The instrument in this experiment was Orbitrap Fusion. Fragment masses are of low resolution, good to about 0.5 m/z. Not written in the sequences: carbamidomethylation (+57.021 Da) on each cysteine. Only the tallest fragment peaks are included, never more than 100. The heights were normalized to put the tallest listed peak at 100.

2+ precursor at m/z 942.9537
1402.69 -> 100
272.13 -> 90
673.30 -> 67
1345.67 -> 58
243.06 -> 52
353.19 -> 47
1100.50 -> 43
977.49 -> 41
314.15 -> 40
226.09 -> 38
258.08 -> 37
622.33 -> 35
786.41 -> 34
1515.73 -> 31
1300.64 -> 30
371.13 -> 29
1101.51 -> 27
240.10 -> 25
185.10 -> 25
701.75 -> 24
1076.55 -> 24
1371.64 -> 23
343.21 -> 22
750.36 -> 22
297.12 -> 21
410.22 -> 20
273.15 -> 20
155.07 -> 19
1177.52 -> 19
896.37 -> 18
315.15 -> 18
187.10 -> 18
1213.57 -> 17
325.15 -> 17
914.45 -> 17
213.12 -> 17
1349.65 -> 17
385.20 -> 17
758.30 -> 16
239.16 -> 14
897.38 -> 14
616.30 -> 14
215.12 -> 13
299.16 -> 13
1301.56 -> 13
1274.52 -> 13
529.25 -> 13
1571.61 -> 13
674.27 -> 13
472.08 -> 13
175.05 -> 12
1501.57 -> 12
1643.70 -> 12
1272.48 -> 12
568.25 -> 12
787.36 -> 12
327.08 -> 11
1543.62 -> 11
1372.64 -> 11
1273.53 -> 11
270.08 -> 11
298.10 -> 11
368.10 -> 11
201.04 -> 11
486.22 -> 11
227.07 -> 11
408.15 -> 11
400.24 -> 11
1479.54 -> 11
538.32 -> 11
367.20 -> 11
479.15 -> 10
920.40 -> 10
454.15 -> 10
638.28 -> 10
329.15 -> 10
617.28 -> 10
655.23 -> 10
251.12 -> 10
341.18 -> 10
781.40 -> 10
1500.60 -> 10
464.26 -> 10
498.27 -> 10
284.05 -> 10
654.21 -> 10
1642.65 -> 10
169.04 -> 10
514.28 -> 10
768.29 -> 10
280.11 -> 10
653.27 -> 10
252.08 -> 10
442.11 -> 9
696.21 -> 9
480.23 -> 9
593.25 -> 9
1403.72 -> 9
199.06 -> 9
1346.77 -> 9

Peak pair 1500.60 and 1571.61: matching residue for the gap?
The gap amounts to 71.01; the matching residue is alanine (A) at residue mass 71.04.

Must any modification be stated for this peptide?
Yes, list a heavy SILAC label on K18.

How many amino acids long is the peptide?
Number of residues: 18.

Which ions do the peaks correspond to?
{"y7": 673.30, "b2": 243.06, "y10": 1100.50, "b3": 314.15, "b2-NH3": 226.09, "y8": 786.41, "y12": 1300.64, "y10 isotope": 1101.51, "y13": 1371.64, "y3": 343.21, "b3-NH3": 297.12, "y1": 155.07, "y11": 1213.57, "y3-H2O": 325.15, "y9": 914.45, "b4": 385.20, "y6": 616.30, "a2": 215.12, "y12 isotope": 1301.56, "y5": 529.25, "y15": 1571.61, "y7 isotope": 674.27, "y4": 472.08, "y16 isotope": 1643.70, "b6-NH3": 568.25, "y8 isotope": 787.36, "y13 isotope": 1372.64, "b4-NH3": 368.10, "a5": 486.22, "b4-H2O": 367.20, "b7-NH3": 655.23, "y14": 1500.60, "b7-H2O": 654.21, "y16": 1642.65, "b5": 514.28, "b8-NH3 or y8-H2O": 768.29}

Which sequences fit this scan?
NQAAEASIWQIGSGEGMK(+8) [0.99]

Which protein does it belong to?
Kinase suppressor of Ras 1 (KSR1, Q8IVT5), residues 823 to 840.